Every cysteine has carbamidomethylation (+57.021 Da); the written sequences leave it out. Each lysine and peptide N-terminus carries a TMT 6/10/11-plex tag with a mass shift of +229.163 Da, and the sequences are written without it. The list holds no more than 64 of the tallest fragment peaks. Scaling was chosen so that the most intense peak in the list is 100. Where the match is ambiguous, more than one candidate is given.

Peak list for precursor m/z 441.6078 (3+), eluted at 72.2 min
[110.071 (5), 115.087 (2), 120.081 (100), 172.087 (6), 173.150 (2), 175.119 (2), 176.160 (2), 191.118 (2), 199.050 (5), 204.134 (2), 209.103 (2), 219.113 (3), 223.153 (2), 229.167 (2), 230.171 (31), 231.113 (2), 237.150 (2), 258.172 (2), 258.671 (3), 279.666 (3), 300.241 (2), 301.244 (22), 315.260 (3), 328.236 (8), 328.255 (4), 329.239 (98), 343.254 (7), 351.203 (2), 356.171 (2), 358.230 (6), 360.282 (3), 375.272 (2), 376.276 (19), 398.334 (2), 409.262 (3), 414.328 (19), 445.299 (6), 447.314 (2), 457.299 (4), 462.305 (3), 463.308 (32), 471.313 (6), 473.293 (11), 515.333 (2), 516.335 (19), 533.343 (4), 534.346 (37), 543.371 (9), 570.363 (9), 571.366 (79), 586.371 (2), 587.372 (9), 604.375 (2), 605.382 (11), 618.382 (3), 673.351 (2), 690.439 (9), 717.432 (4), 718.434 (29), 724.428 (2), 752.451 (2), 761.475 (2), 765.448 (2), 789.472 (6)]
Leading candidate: VIEFAASK
Reliability: near certain, 99%
Mods: only the fixed ones | Formula: C56[13C]8H105N11[15N]2O16 | Bonds covered: 6 of 7 | Measured neutral mass: 1321.802 Da | Order not shown by the fragments: I2-E3
Annotation:
ion	m/z
immonium F	120.081
int. FA-CO	191.118
int. FA	219.113
y2-H2O²⁺	223.153
cleaved tag	230.171
y3-H2O²⁺	258.671
a1	301.244
b1	329.239
y1	376.276
a2	414.328
y2-H2O	445.299
y2	463.308
y3-H2O	516.335
y3	534.346
a3	543.371
b3	571.366
y4-H2O	587.372
y4	605.382
a4	690.439
b4	718.434
y5	752.451
a5	761.475
b5	789.472

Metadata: Taxon: Synechococcus elongatus PCC 7942 = FACHB-805. Experimental condition: strain: PCC 7942; time: dusk; extract: insoluble pellet fraction. Proteolytic enzyme: trypsin. Acquisition details: instrument Orbitrap Fusion Lumos, fragmentation HCD.